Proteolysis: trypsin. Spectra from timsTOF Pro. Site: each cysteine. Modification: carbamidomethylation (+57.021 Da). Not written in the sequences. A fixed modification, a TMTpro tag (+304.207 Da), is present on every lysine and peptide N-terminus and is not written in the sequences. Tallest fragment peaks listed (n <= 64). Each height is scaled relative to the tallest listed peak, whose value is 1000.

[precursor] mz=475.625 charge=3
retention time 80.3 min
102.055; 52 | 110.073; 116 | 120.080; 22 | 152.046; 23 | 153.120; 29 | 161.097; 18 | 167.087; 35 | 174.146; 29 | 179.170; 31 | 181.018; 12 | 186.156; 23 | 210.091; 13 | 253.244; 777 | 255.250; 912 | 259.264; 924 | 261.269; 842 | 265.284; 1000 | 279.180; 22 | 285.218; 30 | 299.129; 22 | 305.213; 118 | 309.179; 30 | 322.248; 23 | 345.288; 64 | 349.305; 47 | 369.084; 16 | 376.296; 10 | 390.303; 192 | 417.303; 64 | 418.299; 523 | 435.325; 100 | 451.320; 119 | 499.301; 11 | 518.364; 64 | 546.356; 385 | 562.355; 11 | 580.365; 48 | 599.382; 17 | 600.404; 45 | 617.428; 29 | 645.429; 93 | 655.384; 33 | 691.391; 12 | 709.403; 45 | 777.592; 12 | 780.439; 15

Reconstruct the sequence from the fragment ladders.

The precursor at m/z 475.625, charge 3+, has a neutral mass of 1423.853 Da.

From a start of water plus a proton (19.018), the y ions read from the C-terminal end:
y1 451.320: +432.302 = K(+304.21)
y2 580.365: +129.045 = E
y3 709.403: +129.038 = E
y4 780.439: +71.036 = A
Gap from the last y ion to MH+: 644.42 = residues left unassigned

b series (read from the N-terminus; start 1.007, a proton):
b1 418.299: +417.292 = L/I with the terminal +304.21
b2 546.356: +128.057 = Q
b3 645.429: +99.073 = V

So the match is IQVAEEK, and its mass works out to 1423.853 Da. Caveat: nothing in these steps tells L from I.

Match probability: 99%
Identified fragments: 102.055: immonium E; 305.213: cleaved tag; 390.303: a1; 418.299: b1; 451.320: y1; 518.364: a2; 546.356: b2; 562.355: y2-H2O; 580.365: y2; 617.428: a3; 645.429: b3; 691.391: y3-H2O; 709.403: y3; 780.439: y4